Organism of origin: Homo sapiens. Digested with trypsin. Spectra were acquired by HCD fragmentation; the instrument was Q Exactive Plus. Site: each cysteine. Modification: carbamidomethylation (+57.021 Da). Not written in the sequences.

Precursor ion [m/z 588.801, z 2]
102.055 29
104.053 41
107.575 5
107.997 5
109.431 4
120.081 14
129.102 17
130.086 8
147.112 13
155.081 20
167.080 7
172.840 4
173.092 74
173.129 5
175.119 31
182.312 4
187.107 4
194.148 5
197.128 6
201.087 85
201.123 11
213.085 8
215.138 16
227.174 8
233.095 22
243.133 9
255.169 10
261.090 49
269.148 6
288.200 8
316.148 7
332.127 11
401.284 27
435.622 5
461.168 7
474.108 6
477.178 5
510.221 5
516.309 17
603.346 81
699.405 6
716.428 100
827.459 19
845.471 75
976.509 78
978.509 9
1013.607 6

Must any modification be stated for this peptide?
Negative.

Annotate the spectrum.
175.119: y_1, 288.200: y_2, 401.284: y_3, 516.309: y_4, 603.346: y_5, 716.428: y_6, 845.471: y_7, 976.509: y_8, 201.087: b_2, 332.127: b_3, 461.168: b_4, 699.405: y_6-NH3, 827.459: y_7-H2O, 173.092: a_2, 173.129: LS-CO internal, 201.123: LS internal, 215.138: EL-CO internal, 227.174: LI internal, 233.095: EM-CO internal, 243.133: EL internal, 261.090: EM internal, 316.148: LSD internal, 102.055: immonium E, 104.053: immonium M

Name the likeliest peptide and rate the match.
AEMELSDLIR
ID confidence: 99%
Alternative assignments: none in contention